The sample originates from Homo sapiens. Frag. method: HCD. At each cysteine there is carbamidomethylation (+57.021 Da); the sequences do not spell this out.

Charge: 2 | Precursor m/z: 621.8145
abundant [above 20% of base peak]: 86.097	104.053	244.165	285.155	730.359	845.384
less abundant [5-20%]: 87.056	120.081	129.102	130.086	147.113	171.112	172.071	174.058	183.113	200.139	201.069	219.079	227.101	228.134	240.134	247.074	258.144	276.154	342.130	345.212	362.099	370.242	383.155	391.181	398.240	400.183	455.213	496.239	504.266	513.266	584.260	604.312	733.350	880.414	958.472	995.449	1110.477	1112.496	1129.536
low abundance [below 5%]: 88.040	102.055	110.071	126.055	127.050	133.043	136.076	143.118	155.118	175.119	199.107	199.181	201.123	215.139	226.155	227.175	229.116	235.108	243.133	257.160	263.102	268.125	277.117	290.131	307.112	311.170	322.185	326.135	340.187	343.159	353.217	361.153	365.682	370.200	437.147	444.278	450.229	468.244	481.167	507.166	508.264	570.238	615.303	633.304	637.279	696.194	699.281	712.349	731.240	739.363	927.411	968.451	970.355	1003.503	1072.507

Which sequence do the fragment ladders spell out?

Precursor at m/z 621.8145 and 2+, hence neutral mass 1241.614 Da.

y series (read from the C-terminus; start 19.018, water plus a proton):
y1 147.113: +128.095 = K
y2 276.154: +129.041 = E
y3 391.181: +115.027 = D
y4 504.266: +113.085 = L/I
y5 633.304: +129.038 = E
y6 730.359: +97.055 = P
y7 845.384: +115.025 = D
y8 958.472: +113.088 = L/I
y9 1072.507: +114.035 = N
y10 1129.536: +57.029 = G
From the end of the y ladder to the whole peptide (MH+): 113.09 = L/I

b ladder from the N-terminus, baseline proton = 1.007:
b2 171.112: +170.105 = possibly A + V, or G + L/I
b3 285.155: +114.043 = N
b4 398.240: +113.085 = L/I
b5 513.266: +115.026 = D
b7 739.363: +226.097 = possibly E + P

With a calculated mass of 1241.614 Da, IGNLDPEIDEK is the matched peptide. Caveat: nothing in these steps tells L from I.

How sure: 99%
Assignments:
mz,ion
86.10,immonium L/I
87.06,immonium N
88.04,immonium D
102.06,immonium E
129.10,y1-H2O
130.09,y1-NH3
143.12,a2
147.11,y1
171.11,b2
172.07,internal-GN
199.11,internal-PE-CO
200.14,internal-NL-CO
201.12,internal-LD-CO
215.14,internal-EI-CO
227.10,internal-PE
228.13,internal-NL
229.12,internal-LD
243.13,internal-EI
257.16,a3
258.14,y2-H2O
268.13,b3-NH3
276.15,y2
285.16,b3
340.19,internal-PEI
342.13,internal-DPE
343.16,internal-NLD
365.68,y6++
370.24,a4
391.18,y3
398.24,b4
400.18,internal-GNLD
455.21,internal-LDPE
496.24,b5-NH3
504.27,y4
513.27,b5
615.30,y5-H2O
633.30,y5
712.35,y6-H2O
730.36,y6
739.36,b7
845.38,y7
958.47,y8
1072.51,y9
1112.50,y10-NH3
1129.54,y10
Apparently also in the isolation window: MDDFECVTPK (2+, m/z 621.26): y2 244.17, b2 247.07, y3 345.21, b3 362.10, y4 444.28, y5 604.31, y6 733.35, y8 995.45, y9 1110.48